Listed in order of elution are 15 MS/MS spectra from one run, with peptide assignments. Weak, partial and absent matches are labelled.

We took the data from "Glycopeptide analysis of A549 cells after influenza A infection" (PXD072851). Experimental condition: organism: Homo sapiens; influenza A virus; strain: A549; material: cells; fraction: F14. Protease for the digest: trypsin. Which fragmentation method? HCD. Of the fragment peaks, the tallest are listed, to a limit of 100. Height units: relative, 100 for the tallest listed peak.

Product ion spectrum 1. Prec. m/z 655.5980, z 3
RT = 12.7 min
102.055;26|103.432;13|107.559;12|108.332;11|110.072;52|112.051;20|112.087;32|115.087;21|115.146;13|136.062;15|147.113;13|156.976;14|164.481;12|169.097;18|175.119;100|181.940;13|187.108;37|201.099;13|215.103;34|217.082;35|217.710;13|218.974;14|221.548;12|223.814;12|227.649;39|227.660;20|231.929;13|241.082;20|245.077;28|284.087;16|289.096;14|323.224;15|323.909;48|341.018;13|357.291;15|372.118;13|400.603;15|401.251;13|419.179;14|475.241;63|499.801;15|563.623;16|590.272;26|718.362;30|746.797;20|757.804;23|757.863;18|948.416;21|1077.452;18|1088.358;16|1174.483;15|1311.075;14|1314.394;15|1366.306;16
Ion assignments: none made
Peptide: unassigned

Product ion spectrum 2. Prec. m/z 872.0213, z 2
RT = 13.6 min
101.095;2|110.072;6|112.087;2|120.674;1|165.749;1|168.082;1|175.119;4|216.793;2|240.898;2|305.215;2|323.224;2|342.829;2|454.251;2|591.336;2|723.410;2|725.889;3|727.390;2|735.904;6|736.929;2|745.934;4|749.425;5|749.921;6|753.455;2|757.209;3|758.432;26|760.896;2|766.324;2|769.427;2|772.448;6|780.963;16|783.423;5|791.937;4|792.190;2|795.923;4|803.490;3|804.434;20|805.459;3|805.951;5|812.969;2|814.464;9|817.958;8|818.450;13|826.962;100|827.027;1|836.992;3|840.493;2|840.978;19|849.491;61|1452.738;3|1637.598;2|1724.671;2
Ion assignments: none made
Peptide: unknown

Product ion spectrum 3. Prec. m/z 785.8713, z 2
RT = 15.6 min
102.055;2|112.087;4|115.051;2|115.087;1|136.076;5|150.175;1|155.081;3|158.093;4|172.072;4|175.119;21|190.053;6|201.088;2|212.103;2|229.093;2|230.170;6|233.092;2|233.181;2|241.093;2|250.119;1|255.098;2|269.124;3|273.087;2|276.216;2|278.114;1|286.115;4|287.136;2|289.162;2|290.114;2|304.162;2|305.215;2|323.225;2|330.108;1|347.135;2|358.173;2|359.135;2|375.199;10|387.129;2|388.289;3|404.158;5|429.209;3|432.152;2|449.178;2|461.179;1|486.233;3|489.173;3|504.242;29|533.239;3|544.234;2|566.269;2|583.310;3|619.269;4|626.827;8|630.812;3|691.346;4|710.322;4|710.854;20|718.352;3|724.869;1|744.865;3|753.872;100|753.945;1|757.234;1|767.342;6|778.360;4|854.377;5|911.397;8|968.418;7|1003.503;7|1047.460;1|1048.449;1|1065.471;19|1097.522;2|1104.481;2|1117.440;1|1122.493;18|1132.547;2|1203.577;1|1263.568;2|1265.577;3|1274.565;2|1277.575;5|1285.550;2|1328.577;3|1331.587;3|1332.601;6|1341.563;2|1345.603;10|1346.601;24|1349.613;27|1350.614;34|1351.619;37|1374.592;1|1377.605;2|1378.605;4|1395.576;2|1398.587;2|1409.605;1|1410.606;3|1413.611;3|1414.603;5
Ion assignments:
y1 +R 175.119
y2 +E 304.162
y3 +A 375.199
y4 +E 504.242
y5 +D 619.269
y7(2+) +NK(tmtpro) 583.310
y8(2+) +S 626.827
y9(2+) +E 691.346
b1 +(ac)-M(ox) 190.053
y1-17 158.093
y2-17 287.136
y3-17 358.173
y4-18 486.233
b2-64 255.098
b6-64 1003.503
b7-64 1132.547
b8-64 1203.577
b9-18 1378.605
parent-64(2+) 753.872
immonium E 102.055
immonium R-17 112.087
cleaved tag 305.215
Peptide: (ac)-M(ox)ESNK(tmtpro)DEAER [0.95]
Monoisotopic mass: 1569.7265 Da
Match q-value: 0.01
From protein: DnaJ homolog subfamily B member 12 (DNAJB12, Q9NXW2)

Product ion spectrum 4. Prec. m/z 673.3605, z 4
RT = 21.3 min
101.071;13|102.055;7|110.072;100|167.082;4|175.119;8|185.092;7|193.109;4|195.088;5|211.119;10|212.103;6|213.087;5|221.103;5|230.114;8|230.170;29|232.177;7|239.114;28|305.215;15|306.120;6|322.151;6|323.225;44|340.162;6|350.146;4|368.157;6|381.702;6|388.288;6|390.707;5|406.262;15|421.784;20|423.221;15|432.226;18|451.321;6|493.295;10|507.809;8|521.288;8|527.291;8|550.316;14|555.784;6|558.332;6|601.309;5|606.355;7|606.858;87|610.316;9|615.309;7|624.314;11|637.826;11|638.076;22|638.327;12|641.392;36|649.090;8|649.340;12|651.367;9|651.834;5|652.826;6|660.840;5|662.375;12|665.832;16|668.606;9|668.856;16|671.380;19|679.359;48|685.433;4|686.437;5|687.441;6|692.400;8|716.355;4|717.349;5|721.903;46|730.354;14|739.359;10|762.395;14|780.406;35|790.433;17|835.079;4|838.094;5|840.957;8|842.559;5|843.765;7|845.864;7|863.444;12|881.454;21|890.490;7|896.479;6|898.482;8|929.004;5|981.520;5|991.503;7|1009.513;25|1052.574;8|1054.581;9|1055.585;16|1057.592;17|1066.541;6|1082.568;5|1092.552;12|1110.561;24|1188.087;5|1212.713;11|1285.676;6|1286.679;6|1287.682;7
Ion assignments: none made
Peptide: unassigned

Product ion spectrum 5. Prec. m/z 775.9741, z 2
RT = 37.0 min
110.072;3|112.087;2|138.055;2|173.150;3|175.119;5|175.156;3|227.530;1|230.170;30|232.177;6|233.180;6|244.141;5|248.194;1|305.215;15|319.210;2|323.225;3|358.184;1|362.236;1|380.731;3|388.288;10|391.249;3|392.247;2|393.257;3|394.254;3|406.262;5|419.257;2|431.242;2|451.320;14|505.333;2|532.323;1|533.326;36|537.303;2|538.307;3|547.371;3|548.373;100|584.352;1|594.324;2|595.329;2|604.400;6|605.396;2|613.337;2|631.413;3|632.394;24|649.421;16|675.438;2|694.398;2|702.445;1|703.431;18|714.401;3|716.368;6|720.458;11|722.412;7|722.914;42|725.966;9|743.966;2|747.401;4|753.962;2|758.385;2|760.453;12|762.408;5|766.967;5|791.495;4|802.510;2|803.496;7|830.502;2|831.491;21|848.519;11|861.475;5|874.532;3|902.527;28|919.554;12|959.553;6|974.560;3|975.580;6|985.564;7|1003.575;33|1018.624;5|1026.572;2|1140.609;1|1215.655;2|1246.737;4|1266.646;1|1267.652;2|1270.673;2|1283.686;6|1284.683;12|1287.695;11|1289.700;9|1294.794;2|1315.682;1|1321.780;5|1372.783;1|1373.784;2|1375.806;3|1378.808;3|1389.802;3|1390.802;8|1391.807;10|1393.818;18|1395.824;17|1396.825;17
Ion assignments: none made
Peptide: no confident match

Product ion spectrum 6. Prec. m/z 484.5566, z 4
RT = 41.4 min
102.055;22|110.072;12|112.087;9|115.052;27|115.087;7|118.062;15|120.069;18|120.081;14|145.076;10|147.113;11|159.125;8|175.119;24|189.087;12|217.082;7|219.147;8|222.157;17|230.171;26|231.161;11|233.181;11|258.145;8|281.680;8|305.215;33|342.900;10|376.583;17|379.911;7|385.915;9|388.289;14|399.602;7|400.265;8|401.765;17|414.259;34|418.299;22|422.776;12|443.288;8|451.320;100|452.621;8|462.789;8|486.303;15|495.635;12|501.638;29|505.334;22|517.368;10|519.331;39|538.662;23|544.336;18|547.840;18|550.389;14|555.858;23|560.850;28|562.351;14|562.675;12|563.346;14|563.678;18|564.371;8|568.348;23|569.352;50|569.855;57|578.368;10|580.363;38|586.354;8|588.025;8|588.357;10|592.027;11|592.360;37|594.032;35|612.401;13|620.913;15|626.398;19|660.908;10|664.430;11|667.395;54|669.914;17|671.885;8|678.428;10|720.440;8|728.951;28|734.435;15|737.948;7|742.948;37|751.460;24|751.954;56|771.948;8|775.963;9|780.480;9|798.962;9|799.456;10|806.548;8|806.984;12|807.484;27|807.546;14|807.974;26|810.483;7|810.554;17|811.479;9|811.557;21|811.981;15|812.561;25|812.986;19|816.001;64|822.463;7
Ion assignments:
y1 +K(tmtpro) 451.320
y2 +E 580.363
y3 +S 667.395
y4 +L 780.480
y10(2+) 737.948
b1(2+) +(tmtpro)-R 231.161
b4(2+) +LNR 422.776
b7(2+) +PLT 578.368
b7(3+) 385.915
b9(2+) +LS 678.428
b9(3+) 452.621
b10(2+) +E 742.948
b10(3+) 495.635
y2-18 562.351
y2-18(2+) 281.680
y10-18(2+) 728.951
b4-17(2+) 414.259
b5-17(2+) 462.789
b6-17(2+) 519.331
b7-17(2+) 569.855
b8-17(2+) 626.398
b9-17(2+) 669.914
b10-17(2+) 734.435
immonium E 102.055
immonium R-17 112.087
cleaved tag 305.215
Peptide: (tmtpro)-RLNRPLTLSEK(tmtpro) [0.65]

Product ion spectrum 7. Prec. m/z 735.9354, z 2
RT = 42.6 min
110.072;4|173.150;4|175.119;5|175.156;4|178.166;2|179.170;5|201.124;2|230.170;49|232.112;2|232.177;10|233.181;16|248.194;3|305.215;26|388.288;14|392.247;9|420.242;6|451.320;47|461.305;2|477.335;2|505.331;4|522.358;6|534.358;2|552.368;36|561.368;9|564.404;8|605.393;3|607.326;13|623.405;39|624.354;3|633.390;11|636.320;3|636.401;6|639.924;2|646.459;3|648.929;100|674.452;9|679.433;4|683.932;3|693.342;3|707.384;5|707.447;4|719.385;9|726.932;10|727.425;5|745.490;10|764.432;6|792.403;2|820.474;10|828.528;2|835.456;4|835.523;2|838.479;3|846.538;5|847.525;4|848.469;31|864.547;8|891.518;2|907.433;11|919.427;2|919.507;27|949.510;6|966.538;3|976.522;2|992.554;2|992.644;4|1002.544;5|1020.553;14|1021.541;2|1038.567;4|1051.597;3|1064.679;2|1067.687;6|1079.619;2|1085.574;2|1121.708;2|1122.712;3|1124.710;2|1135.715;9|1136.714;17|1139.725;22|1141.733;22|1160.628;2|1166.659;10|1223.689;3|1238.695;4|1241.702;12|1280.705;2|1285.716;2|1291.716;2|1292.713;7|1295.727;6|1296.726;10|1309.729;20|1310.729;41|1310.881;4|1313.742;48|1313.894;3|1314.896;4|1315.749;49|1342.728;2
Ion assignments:
y1 +K(tmtpro) 451.320
y2 +A 522.358
y3 +T 623.405
y6 +DID 966.538
y7 +L 1079.619
b1 +(tmtpro)-S 392.247
b2 +L 505.331
b5 +DID 848.469
b6 +T 949.510
b7 +A 1020.553
y3-18 605.393
b7-18 1002.544
a2 477.335
a5 820.474
a7 992.554
parent-18(2+) 726.932
parent-17(2+) 727.425
cleaved tag 305.215
Peptide: (tmtpro)-SLDIDTAK(tmtpro) [0.50]

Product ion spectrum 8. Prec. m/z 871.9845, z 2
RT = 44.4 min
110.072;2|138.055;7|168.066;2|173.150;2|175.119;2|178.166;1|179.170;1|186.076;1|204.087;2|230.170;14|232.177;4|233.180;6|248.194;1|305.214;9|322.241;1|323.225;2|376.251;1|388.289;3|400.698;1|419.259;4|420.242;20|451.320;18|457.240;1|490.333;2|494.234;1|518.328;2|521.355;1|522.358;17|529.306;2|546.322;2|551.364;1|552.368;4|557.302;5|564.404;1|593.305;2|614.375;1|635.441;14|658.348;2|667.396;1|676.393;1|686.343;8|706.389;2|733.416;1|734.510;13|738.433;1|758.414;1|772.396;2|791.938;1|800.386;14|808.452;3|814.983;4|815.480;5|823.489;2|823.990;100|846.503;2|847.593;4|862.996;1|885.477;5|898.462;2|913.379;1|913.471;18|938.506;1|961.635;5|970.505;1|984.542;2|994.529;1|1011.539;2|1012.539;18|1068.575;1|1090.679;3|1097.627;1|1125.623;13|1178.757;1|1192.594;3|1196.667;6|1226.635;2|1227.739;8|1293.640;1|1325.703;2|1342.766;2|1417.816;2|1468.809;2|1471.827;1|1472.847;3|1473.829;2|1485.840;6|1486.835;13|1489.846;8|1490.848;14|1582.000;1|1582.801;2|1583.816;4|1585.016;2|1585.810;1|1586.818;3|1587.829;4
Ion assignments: none made
Peptide: not identified
Seems to contain ions of: (tmtpro)-NVGTGLC(cam)ADTK(tmtpro), 2+, precursor 872.49. Ions: y1 451.320, b2 518.328, y2 552.368, y3 667.396, b4 676.393, b5 733.416, y4 738.433, b6 846.503, y5 898.462, y7 1068.575, b9 1192.594, y9 1226.635, b10 1293.640, y10 1325.703

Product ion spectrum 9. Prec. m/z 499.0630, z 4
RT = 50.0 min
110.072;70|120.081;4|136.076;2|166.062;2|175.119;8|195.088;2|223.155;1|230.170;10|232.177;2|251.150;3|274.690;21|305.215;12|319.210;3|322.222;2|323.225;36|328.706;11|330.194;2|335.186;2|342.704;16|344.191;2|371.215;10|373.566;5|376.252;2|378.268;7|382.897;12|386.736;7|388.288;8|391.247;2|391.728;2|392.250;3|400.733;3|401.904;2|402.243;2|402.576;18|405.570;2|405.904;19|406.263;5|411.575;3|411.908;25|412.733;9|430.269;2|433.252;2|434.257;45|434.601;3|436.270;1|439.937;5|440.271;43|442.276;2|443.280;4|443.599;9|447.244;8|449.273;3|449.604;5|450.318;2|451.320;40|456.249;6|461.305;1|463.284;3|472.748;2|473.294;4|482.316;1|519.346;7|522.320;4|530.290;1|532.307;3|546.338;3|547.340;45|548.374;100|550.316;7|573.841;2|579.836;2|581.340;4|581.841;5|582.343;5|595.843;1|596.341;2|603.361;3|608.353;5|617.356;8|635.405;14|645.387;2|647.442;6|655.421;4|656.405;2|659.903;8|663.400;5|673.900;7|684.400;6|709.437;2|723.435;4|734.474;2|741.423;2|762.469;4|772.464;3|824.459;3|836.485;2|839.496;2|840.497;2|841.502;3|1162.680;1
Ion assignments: none made
Peptide: no confident match

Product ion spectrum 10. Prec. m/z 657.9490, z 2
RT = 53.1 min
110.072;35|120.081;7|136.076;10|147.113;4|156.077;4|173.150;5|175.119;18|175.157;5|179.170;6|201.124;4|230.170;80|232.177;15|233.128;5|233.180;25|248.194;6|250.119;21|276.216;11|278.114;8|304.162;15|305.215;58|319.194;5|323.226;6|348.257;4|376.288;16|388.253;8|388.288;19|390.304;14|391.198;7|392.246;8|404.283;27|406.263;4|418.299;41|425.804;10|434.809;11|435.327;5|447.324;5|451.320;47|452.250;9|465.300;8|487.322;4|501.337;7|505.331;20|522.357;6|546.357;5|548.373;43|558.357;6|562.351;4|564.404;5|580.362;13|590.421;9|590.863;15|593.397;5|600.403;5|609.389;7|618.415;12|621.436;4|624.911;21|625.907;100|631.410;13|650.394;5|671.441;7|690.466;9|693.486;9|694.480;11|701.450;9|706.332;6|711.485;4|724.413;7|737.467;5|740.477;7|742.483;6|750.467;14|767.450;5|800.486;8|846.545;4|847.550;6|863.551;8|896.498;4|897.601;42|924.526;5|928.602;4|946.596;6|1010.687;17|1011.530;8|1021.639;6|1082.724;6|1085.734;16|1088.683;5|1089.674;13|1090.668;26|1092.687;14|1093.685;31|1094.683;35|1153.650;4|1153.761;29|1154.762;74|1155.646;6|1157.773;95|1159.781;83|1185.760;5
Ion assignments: none made
Peptide: no peptide assigned

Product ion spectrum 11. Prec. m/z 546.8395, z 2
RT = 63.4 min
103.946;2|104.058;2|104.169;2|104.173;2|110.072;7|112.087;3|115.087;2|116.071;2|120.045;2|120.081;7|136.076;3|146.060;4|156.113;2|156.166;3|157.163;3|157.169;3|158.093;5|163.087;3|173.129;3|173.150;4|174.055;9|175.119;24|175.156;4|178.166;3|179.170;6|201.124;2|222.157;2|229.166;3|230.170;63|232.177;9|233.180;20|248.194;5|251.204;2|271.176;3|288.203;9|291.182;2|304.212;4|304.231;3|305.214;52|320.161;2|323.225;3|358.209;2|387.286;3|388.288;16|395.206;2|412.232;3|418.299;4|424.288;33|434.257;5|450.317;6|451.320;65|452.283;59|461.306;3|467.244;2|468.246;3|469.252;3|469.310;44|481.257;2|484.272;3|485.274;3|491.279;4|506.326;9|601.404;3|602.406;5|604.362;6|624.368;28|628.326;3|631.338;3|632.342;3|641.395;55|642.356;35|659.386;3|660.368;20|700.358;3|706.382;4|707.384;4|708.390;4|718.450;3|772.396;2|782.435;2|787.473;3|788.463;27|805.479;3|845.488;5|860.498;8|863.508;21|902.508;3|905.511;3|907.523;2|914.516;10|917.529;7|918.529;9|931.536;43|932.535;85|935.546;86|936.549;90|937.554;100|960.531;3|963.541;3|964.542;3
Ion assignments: none made
Peptide: unassigned

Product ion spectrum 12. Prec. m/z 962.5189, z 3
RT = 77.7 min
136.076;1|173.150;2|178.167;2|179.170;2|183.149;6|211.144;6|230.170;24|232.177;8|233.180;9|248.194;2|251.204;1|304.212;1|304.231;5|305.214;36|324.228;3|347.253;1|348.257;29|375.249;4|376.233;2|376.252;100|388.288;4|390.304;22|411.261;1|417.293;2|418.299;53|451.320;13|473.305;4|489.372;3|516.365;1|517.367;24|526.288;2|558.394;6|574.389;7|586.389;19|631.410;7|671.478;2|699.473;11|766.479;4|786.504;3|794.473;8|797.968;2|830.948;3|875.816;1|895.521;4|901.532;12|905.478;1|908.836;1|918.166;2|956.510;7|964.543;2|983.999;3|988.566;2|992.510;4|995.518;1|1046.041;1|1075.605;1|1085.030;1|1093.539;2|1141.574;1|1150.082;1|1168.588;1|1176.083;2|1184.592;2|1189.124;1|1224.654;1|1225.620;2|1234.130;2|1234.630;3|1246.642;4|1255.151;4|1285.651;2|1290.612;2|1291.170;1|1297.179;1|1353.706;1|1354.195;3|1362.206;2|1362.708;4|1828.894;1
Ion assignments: none made
Peptide: no peptide assigned

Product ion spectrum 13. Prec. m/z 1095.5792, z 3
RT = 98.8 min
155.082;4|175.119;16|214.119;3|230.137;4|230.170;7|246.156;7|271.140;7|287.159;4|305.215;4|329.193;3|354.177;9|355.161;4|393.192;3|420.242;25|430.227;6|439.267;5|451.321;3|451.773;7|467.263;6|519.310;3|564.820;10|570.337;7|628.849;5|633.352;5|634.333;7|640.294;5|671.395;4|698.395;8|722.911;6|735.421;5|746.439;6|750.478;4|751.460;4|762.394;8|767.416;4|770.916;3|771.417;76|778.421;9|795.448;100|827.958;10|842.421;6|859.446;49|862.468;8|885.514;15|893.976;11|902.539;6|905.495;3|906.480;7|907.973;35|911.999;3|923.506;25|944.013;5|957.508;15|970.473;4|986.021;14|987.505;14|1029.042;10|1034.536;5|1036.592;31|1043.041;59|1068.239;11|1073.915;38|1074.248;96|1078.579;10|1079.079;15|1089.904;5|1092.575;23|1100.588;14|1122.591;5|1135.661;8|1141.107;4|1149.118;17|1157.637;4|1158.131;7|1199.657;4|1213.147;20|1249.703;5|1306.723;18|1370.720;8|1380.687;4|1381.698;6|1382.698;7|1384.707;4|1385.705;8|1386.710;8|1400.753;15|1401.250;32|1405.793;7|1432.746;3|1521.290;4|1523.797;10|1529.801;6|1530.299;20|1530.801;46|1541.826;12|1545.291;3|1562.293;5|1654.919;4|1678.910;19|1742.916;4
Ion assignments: none made
Peptide: not identified
Seems to contain ions of: (tmtpro)-DVNLRPEQLGDIC(cam)VGNVLQPGAGAIM(ox)AR, 3+, precursor 1095.25. Ions: y1 175.119, y2 246.156, y3 393.192, b2 519.310, b3 633.352, y6 634.333, b4 746.439, y8 762.394, y9 859.446, b5 902.539, y10 987.505, y11 1100.588, y12 1199.657, y14 1370.720, b11 1541.826, b12 1654.919

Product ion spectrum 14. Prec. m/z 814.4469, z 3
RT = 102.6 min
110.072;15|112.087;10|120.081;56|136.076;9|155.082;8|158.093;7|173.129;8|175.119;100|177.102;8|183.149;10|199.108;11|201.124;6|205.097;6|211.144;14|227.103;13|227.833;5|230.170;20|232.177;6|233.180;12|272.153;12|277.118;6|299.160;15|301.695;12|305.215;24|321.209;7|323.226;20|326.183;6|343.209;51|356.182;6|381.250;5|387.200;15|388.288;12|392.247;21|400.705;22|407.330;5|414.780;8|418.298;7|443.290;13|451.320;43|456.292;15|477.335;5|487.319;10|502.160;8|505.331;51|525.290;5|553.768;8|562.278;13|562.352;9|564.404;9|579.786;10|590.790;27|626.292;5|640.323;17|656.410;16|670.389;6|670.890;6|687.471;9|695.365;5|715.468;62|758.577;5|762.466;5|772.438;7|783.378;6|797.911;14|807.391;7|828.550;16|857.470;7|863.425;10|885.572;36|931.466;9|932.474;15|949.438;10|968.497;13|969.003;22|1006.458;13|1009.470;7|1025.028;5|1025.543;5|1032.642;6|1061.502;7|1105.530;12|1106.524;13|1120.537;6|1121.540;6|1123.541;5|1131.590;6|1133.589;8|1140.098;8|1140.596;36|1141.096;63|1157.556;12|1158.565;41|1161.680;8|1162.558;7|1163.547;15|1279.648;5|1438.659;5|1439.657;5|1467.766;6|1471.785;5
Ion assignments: none made
Peptide: no confident match

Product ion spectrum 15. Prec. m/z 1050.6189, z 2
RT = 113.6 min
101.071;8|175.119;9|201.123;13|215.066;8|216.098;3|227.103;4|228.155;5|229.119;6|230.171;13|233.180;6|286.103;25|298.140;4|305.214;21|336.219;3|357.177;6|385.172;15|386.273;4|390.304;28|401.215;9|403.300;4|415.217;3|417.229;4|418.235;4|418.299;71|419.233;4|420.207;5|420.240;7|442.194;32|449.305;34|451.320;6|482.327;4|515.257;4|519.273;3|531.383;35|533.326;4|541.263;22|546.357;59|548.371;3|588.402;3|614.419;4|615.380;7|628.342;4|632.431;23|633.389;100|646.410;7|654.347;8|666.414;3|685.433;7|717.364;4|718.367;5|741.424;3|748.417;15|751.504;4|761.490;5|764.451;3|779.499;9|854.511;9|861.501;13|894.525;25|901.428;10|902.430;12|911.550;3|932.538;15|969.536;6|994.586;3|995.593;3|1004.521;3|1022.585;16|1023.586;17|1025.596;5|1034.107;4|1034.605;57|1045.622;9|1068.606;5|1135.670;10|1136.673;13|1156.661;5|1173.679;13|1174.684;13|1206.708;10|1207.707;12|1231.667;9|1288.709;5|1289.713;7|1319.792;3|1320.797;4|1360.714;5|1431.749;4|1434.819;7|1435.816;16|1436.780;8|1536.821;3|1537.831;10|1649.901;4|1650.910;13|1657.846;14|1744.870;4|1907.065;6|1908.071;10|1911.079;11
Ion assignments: none made
Peptide: unknown